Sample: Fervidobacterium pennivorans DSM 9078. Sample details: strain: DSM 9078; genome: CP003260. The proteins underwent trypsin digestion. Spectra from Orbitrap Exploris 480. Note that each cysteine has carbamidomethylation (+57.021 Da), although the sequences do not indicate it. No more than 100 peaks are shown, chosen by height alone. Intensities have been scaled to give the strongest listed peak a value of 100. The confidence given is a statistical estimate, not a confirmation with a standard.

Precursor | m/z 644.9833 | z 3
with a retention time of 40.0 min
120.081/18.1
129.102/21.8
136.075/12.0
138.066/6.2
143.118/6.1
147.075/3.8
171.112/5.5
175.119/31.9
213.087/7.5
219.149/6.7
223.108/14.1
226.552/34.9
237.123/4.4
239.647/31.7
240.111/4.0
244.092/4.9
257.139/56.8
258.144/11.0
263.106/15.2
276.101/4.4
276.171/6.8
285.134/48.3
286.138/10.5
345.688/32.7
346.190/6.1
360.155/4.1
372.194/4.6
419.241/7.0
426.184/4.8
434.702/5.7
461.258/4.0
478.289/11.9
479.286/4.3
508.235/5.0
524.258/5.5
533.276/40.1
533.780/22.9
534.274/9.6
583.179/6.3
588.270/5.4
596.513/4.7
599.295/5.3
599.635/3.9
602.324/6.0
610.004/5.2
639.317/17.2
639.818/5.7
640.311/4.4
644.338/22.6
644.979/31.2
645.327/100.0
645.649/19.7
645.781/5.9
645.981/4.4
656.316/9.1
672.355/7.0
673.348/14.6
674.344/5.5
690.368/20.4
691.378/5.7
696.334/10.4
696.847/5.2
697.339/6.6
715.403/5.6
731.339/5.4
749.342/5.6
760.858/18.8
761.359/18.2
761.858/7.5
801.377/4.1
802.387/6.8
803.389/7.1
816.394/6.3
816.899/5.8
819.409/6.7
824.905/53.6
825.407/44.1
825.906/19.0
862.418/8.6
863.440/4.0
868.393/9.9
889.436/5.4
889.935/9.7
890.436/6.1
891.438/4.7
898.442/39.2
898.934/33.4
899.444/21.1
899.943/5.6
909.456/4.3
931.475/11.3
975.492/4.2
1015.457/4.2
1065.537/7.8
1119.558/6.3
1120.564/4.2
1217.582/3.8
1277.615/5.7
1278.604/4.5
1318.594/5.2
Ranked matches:
1) HFKENPDFVEPDFRR 0.99
Modified residues: none | Calculated mass: 1931.9278 Da | Bonds covered: 11 of 14 | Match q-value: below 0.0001 | Observed mass: 1931.928 Da | Order not fixed by the main ion series: P6-D7, P11-D12, F13-R14
Ion assignments:
- 175.119: y1
- 478.289: y3
- 239.647: y3^2
- 690.368: y5
- 345.688: y5^2
- 819.409: y6
- 1065.537: y8
- 533.276: y8^2
- 1277.615: y10
- 639.317: y10^2
- 696.334: y11^2
- 760.858: y12^2
- 824.905: y13^2
- 898.442: y14^2
- 599.295: y14^3
- 285.134: b2
- 656.316: b5
- 868.393: b7
- 434.702: b7^2
- 1015.457: b8
- 508.235: b8^2
- 461.258: y3-NH3
- 672.355: y5-H2O
- 673.348: y5-NH3
- 802.387: y6-NH3
- 816.394: y13-NH3^2
- 889.436: y14-H2O^2
- 889.935: y14-NH3^2
- 524.258: b4-H2O
- 426.184: b7-NH3^2
- 257.139: a2
- 644.979: parent^3
- 213.087: PD internal
- 244.092: EN internal
- 258.144: KE internal
- 276.171: FK internal
- 360.155: PDF internal
- 120.081: imm(F)
- 286.138: b2 13C
- 346.190: y5^2 13C
- 533.780: y8^2 13C
- 599.635: y14^3 13C
- 639.818: y10^2 13C
- 691.378: y5 13C
- 761.359: y12^2 13C
- 761.858: y12^2 13C2
- 816.899: y13-NH3^2 13C
- 825.407: y13^2 13C
- 825.906: y13^2 13C2
- 890.436: y14-NH3^2 13C